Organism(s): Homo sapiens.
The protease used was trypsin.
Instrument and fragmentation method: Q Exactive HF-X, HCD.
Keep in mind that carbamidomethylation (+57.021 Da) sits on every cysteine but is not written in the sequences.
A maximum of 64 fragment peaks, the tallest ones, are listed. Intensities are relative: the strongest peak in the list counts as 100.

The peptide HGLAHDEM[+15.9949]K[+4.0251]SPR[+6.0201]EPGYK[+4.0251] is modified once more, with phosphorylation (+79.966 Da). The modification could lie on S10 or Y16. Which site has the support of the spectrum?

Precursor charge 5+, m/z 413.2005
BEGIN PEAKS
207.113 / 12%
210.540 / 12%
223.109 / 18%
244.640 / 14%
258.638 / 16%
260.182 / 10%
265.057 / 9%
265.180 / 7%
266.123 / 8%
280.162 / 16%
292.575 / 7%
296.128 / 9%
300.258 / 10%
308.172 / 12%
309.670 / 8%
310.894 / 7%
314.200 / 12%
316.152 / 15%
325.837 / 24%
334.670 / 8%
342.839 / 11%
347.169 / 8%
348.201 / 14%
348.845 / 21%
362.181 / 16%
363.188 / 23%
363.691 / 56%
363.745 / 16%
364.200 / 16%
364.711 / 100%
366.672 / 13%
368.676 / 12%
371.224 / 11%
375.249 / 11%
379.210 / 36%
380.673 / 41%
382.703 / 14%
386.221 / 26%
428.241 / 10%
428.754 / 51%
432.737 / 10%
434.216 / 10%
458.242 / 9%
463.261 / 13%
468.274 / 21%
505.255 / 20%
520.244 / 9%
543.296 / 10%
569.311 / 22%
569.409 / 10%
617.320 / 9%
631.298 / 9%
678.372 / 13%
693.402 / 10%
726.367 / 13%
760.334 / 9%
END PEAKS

It is S10, and not Y16, that fits y(2) at 314.200, y(7)++ at 428.754 and y(4) at 468.274. Site assignment: S10 (HGLAHDEM[+15.9949]K[+4.0251]S[+79.9663]PR[+6.0201]EPGYK[+4.0251]).

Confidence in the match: 99%
Ions assigned: 428.754 -> y(7)++ | 380.673 -> b(7)++ | 379.210 -> b(4) | 569.311 -> y(9)-H2O++ | 468.274 -> y(4) | 258.638 -> b(5)++ | 316.152 -> b(6)++ | 463.261 -> y(8)-H3PO4++ | 308.172 -> b(3) | 314.200 -> y(2) | 371.224 -> y(3) | 543.296 -> internal PR[+6.0201]EPG | 520.244 -> b(9)++ | 631.298 -> b(6) | 760.334 -> b(7) | 347.169 -> b(9)+++